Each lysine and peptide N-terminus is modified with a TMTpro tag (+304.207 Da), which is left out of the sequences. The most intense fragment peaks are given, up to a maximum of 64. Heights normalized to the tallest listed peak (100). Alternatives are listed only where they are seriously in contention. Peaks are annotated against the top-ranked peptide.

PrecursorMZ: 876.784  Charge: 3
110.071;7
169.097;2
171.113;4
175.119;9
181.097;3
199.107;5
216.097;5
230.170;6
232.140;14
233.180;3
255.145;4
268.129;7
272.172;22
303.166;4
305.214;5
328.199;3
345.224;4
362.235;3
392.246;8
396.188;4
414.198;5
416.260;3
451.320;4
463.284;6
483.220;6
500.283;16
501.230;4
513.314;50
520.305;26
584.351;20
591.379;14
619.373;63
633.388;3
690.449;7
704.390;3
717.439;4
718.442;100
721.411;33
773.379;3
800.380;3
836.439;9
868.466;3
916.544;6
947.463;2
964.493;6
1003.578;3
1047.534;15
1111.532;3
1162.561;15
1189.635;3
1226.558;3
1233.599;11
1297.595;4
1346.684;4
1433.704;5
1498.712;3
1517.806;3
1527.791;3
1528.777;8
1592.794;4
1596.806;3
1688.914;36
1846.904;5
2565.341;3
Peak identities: {"110.071": "immonium H", "169.097": "internal AP", "171.113": "internal IG", "175.119": "y1", "181.097": "internal PT-H2O", "199.107": "internal PT", "216.097": "internal SQ", "232.140": "y2", "305.214": "whole tag", "328.199": "y3-NH3", "345.224": "y3", "392.246": "b1", "414.198": "internal PTSQ", "416.260": "y4", "463.284": "b2", "501.230": "internal PTSQS", "513.314": "y5", "520.305": "b3", "584.351": "y6", "591.379": "a4", "619.373": "b4", "690.449": "a5", "704.390": "y7-NH3", "718.442": "b5", "721.411": "y7", "836.439": "y8", "916.544": "b7", "947.463": "y9-NH3", "964.493": "y9", "1003.578": "b8", "1047.534": "y10-CH4SO", "1111.532": "y10", "1162.561": "y11-CH4SO", "1226.558": "y11", "1233.599": "y12-CH4SO", "1297.595": "y12", "1346.684": "y13-CH4SO", "1433.704": "y14-CH4SO", "1517.806": "b13", "1846.904": "y18-CH4SO"}
What it could be:
1. SAGVVPTSQSLADM(+15.99)QDHAPAIGR (0.99)
Modified residues: oxidation on M14 | Molecular formula: C104[13C]7H183N31[15N]2O38S | Calculated mass: 2627.3298 Da | Intensity explained: 76% | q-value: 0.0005 | From protein: Proteasome adapter and scaffold protein ECM29 (Ecpas, Q6PDI5) | Location: 601-623 | Organism: Mus musculus | Observed mass: 2627.330 Da | Order not shown by the fragments: P6-T7, Q9-L11

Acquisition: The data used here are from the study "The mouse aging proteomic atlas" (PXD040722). Sample source (organism): Mus musculus. Sample details: strain: C57BL/6J; genotype: wild type; mixed in run: ages 6, 15, 24 and 30 months. Cleavage enzyme: trypsin. Instrument of acquisition: Orbitrap Fusion Lumos.